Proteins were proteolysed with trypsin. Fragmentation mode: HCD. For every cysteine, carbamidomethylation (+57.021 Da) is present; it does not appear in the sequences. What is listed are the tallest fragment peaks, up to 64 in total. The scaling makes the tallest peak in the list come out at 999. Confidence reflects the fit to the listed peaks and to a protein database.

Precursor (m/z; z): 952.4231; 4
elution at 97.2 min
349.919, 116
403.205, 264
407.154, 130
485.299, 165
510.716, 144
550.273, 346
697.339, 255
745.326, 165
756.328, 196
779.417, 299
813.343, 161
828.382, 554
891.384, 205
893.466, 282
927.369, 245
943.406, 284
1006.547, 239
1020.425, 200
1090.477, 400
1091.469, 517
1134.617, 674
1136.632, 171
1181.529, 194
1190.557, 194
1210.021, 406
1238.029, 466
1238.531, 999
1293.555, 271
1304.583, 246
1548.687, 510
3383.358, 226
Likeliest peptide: QIYDQGGEEALQGGGGGGEGFHNPFDVFDMFFGGGGR - fairly confident
Intensity explained: 59% | Cleavages seen: 12 of 36 | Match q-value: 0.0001
Explained peaks: 403.205 y5, 407.154 int YDQ, 550.273 y6, 697.339 y7, 828.382 y8, 891.384 b8, 943.406 y9, 1020.425 b9, 1090.477 y10, 1091.469 b10, 1238.029 y25++, 1238.531 y25++ isotope, 1293.555 y26-NH3++, 1304.583 y12, 1548.687 y14